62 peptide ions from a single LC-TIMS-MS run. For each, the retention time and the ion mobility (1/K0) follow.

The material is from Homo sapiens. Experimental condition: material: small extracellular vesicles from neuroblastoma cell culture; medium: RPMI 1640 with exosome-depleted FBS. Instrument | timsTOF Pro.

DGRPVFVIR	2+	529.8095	24.1	0.869
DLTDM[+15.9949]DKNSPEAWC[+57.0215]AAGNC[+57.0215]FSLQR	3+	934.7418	36.1	0.956
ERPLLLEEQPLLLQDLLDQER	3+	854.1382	55.8	0.969
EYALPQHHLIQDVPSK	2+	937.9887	23.0	1.129
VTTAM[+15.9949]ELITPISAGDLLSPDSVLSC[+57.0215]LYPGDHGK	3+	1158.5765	58.5	1.074
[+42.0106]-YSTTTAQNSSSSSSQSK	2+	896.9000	9.7	1.044
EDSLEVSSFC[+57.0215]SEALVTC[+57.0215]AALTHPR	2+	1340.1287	43.6	1.377
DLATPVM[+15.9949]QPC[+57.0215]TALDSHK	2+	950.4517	25.1	1.112
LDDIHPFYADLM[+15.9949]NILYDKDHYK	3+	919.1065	45.0	0.985
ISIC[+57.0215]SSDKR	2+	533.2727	10.2	0.875
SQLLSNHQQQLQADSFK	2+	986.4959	22.8	1.157
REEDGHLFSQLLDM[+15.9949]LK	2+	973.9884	43.6	1.145
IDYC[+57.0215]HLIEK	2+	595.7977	25.1	0.908
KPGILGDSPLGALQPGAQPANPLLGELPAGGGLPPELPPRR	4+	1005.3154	50.6	1.146
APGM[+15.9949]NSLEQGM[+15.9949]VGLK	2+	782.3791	21.7	1.014
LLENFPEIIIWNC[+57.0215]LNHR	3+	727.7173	55.1	0.949
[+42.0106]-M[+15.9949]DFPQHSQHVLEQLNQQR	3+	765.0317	29.6	0.919
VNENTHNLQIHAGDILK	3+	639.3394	24.1	0.891
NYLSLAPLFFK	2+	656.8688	53.7	0.942
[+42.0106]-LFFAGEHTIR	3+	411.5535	39.1	0.770
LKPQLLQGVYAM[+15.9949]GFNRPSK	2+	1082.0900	29.8	1.255
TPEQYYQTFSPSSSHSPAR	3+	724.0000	23.0	0.886
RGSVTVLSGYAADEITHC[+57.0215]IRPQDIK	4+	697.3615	34.2	0.965
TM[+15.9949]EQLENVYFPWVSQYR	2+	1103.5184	49.2	1.196
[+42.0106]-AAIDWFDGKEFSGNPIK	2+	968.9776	44.1	1.155
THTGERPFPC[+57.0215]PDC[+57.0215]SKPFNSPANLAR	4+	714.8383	23.7	0.954
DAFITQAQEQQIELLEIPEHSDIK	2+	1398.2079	47.1	1.352
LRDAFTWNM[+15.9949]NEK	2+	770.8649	22.8	1.016
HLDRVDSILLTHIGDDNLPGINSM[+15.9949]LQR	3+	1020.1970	41.3	1.054
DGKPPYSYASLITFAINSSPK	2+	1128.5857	50.8	1.257
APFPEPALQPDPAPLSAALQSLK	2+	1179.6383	53.7	1.283
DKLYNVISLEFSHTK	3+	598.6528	36.2	0.866
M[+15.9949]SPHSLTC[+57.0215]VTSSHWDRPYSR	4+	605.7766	19.5	0.843
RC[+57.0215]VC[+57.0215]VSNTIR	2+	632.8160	11.5	0.929
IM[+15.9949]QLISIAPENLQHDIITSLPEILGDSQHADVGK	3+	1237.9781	56.9	1.366
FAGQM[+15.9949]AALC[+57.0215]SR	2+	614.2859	15.9	0.905
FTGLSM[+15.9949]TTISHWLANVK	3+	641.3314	44.2	0.894
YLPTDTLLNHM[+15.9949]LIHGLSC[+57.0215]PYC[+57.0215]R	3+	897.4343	40.3	1.010
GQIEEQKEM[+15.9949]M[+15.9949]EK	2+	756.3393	9.1	1.033
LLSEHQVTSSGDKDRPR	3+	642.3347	10.3	0.904
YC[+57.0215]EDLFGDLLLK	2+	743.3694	51.6	1.003
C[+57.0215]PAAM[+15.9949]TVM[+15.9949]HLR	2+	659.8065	12.1	0.956
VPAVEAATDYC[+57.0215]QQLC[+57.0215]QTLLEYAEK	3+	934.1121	55.6	1.017
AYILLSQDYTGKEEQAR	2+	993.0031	28.0	1.193
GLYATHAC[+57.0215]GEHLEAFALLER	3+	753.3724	36.4	0.926
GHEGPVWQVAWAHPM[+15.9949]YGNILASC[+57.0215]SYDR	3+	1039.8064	41.3	1.031
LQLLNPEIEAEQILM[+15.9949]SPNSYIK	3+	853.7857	56.6	1.038
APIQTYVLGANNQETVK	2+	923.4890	30.4	1.111
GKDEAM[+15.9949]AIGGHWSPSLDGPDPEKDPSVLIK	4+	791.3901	33.1	0.970
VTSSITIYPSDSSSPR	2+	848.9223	26.1	1.058
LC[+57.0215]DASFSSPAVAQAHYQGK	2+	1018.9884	23.1	1.157
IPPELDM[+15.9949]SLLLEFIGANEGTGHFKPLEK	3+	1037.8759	53.2	1.189
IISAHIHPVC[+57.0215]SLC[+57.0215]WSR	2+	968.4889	28.5	1.160
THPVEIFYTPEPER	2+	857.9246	28.3	1.052
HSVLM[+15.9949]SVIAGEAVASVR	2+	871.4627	34.2	1.078
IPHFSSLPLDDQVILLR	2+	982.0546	47.3	1.174
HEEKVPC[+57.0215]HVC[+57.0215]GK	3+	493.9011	8.1	0.765
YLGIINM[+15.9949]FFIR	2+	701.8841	53.4	0.983
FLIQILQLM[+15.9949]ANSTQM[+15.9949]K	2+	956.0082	48.8	1.217
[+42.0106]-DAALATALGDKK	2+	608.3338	24.1	0.937
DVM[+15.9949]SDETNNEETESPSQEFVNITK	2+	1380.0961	34.6	1.250
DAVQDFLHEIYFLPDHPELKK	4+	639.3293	51.2	0.842